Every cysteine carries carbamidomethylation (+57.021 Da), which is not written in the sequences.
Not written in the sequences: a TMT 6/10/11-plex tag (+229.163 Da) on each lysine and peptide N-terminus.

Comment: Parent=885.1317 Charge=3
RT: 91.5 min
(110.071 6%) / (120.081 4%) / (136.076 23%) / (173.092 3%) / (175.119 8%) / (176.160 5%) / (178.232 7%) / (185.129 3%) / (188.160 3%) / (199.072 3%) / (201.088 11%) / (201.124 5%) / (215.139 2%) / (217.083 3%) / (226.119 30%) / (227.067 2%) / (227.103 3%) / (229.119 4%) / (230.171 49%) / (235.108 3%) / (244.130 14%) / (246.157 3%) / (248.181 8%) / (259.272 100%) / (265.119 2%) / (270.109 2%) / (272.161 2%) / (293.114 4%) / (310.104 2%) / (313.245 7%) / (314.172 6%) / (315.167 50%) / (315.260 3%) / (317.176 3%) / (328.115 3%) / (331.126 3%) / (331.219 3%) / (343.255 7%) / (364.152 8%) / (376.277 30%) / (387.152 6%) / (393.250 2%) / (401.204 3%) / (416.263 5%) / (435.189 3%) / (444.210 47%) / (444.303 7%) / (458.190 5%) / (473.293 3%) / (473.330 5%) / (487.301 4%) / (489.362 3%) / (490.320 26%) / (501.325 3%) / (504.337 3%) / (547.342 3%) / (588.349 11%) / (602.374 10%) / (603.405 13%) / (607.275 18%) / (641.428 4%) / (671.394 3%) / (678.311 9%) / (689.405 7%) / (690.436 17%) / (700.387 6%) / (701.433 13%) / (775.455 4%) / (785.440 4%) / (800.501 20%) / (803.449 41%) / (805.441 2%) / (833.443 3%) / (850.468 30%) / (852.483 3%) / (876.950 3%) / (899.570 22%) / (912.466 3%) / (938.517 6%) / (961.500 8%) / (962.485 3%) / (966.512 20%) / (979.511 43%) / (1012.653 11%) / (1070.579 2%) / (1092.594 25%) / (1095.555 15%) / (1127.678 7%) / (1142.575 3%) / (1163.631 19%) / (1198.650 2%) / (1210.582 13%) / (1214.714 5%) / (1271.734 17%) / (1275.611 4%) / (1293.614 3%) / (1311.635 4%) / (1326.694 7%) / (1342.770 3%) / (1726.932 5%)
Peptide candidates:
  ITGTSNYEDTAGSDIVVITAGIAR, 99%
Modified residues: only the fixed ones
Calculated monoisotopic mass: 2652.3809 Da
Bond coverage: 22 of 23
Taxon: Bacillus subtilis
Order not shown by the fragments: G21-I22
Peak annotations: 175.119 (y1), 246.157 (y2), 416.263 (y4), 487.301 (y5), 588.349 (y6), 701.433 (y7), 800.501 (y8), 899.570 (y9), 1012.653 (y10), 1127.678 (y11), 1214.714 (y12), 1271.734 (y13), 1342.770 (y14), 343.255 (b1), 444.303 (b2), 501.325 (b3), 602.374 (b4), 689.405 (b5), 803.449 (b6), 966.512 (b7), 1095.555 (b8), 1210.582 (b9), 1311.635 (b10), 671.394 (b5-H2O), 785.440 (b6-H2O), 1293.614 (b10-H2O), 315.260 (a1), 473.330 (a3), 775.455 (a6), 938.517 (a7), 331.126 (internal AGSD), 136.076 (imm. Y), 230.171 (cleaved tag)

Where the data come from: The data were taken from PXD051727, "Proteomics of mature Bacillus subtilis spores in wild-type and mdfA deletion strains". The sample originates from Bacillus subtilis PY79. Conditions of this sample: strain: PY79; material: mature spores; extract: high pH reversed-phase peptide fraction; fraction: 3. The digest was prepared with trypsin. The instrument was Orbitrap Fusion.